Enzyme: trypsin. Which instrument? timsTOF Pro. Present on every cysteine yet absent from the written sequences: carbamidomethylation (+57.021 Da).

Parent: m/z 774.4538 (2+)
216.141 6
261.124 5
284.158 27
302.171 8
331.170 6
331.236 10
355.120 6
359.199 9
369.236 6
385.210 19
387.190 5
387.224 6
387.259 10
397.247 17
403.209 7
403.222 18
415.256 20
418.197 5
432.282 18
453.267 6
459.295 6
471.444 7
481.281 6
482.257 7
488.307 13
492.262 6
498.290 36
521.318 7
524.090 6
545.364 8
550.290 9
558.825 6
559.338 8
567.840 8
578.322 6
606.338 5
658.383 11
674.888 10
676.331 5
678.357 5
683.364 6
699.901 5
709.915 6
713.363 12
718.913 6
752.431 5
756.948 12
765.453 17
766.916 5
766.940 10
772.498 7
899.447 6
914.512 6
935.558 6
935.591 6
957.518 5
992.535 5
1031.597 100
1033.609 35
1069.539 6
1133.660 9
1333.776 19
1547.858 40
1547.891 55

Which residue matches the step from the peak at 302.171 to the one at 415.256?
The spacing of 113.085 matches leucine or isoleucine (L/I), whose residue mass is 113.084.

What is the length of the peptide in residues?
Its length is 14 residues.

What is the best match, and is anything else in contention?
ITSLTPYNLLTALK, secure

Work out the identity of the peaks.
284.158 -> b3-18; 302.171 -> b3; 331.236 -> y3; 387.259 -> a4; 397.247 -> b4-18; 403.222 -> int. TSLT; 415.256 -> b4; 432.282 -> y4; 498.290 -> b5-18; 545.364 -> y5; 558.825 -> y10-17^2+; 658.383 -> y12-18^2+; 765.453 -> p-18^2+; 772.498 -> y7; 935.558 -> y8; 1133.660 -> y10; 1333.776 -> y12

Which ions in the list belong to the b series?
b3 and b4.

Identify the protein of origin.
Killer toxin-resistance protein 5 (KRE5, P22023), residues 347 to 360.